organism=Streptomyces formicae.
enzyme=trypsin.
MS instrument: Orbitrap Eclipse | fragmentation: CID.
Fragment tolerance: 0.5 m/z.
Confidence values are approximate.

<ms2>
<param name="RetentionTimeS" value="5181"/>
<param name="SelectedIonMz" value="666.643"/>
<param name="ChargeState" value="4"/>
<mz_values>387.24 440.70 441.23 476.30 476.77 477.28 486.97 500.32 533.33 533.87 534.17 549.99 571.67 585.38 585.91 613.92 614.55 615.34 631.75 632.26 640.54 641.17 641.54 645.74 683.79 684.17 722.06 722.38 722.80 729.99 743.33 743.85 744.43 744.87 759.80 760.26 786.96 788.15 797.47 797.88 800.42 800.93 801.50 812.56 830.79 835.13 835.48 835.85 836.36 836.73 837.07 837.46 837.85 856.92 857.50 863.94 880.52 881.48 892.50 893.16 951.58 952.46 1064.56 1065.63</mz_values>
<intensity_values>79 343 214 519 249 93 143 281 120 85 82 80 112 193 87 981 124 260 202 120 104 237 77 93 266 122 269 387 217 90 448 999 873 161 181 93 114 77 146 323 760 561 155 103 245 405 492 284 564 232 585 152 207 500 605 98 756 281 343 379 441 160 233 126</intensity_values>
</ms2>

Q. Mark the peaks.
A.
387.24	y3
500.32	y4
615.34	y5
743.33	y6
880.52	y7
440.70	y7 2+
1064.56	y9
549.99	b4 2+
585.38	b5 2+
613.92	b6 2+
800.42	b9 2+
892.50	b11 2+
722.38	b14 3+
476.30	b3 2+ or y8 2+
856.92	y15 2+ or b10 2+
951.58	y8 or b3
881.48	y7 M+1
1065.63	y9 M+1

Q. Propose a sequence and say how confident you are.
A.
1. [TMTpro]-K[TMTpro]VDFAGPYLLAHQDLLVR: 99%

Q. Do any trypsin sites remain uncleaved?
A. The sequence shows 1: after K1.

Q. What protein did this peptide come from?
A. Glutamate-binding protein of ABC transporter system (KY5_5909c, A0A291QHD0), residues 115 to 132.